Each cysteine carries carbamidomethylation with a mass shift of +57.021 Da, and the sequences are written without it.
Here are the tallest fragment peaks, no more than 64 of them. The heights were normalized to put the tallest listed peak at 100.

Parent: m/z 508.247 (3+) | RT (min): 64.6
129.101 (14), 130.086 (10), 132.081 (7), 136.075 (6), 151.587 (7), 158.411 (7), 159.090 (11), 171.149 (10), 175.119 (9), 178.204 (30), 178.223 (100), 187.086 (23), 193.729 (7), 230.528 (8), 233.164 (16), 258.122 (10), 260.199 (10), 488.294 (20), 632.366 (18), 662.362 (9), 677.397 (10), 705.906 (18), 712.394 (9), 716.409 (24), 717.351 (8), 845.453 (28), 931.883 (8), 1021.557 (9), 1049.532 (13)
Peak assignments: {"175.119": "y1", "488.294": "y3", "716.409": "y5", "845.453": "y6", "1049.532": "y8", "258.122": "b2", "717.351": "y11-H2O^2", "159.090": "immonium W"}
Assignment: AWTDGFEDIK[GG]AR (prob. 99%)
Modified residues: a diglycine remnant of ubiquitin on K10
Taxon: Homo sapiens
Order not fixed by the main ion series: A1-W2, T3-D4, G5-F6, D8-I9, K10-A11

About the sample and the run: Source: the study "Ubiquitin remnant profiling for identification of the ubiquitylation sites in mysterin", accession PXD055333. The biological source of the sample is Homo sapiens. Recorded for this sample: strain: HEK293T; material: cells; genotype: mysterin RZ finger mutant (H4509A) overexpression; extract: K-ε-GG ubiquitin remnant peptide enrichment. Enzyme used for proteolysis: trypsin. The instrument in this experiment was Orbitrap Fusion Lumos; ions were fragmented by HCD.